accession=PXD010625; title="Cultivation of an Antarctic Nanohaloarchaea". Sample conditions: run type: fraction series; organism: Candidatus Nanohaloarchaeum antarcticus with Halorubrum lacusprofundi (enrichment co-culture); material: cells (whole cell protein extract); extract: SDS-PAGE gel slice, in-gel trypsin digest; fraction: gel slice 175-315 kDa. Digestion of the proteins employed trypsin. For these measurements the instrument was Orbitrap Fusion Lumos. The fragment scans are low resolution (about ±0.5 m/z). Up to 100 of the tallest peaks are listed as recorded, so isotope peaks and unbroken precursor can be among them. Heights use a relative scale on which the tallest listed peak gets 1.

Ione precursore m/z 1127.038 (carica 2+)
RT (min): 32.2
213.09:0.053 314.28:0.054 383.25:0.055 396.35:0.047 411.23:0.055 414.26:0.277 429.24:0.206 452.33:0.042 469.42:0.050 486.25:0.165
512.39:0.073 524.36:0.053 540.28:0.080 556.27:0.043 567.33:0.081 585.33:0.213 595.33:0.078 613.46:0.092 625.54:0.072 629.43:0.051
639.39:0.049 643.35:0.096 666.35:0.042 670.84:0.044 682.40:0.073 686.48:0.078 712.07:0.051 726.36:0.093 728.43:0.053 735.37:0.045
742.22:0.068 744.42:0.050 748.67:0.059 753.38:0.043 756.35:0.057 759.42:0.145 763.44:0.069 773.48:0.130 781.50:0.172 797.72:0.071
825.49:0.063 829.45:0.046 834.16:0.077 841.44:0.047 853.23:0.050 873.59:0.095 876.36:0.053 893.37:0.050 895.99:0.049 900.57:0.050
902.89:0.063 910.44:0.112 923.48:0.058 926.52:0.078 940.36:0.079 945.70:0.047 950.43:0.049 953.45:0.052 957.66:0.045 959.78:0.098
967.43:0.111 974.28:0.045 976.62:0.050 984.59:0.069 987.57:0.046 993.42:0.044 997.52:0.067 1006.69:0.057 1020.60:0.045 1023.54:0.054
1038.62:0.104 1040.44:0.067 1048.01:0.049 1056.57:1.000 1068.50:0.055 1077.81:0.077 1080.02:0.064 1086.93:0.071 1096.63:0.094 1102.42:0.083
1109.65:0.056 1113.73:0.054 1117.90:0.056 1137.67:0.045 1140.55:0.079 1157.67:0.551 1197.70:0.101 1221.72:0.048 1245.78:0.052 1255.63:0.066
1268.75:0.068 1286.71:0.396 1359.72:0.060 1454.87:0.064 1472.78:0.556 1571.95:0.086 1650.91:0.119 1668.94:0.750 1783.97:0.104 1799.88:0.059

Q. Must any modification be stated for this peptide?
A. No reportable modification.

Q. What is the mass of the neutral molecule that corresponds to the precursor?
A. 2252.061 Da, where the mass equals 2 times (m/z − 1.00728).

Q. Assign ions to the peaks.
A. y(4) at 414.26 | y(6) +SQ at 629.43 | y(7) +G at 686.48 | y(8) +S at 773.48 | y(11) +PGE at 1056.57 | y(12) +T at 1157.67 | y(13) +E at 1286.71 | y(14) +W at 1472.78 | y(15) +V at 1571.95 | y(16) +P at 1668.94 | y(17) +D at 1783.97 | b(6) at 585.33 | b(7) +P at 682.40 | b(8) +V at 781.50 | b(9) +W at 967.43 | b(10) +E at 1096.63 | b(11) +T at 1197.70 | y(4)-18 at 396.35 | y(5)-18 at 524.36 | y(11)-18 at 1038.62 | y(12)-17 at 1140.55 | y(13)-18 at 1268.75 | y(14)-18 at 1454.87 | y(16)-18 at 1650.91 | b(5)-18 at 452.33 | b(6)-18 at 567.33 | b(8)-18 at 763.44 | a(8) at 753.38

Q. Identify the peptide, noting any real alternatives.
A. VGPDTDPVWETPGESGSQPGLK
Reliability: 99%
Alternatives: none close

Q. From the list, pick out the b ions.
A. b6, b7, b8, b9, b10 and b11.

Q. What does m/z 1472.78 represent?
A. The ion y(14) gives the peak at m/z 1472.78; it corresponds to the last 14 residues (WETPGESGSQPGLK), charge 1+.

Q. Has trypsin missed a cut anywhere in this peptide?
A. There are none.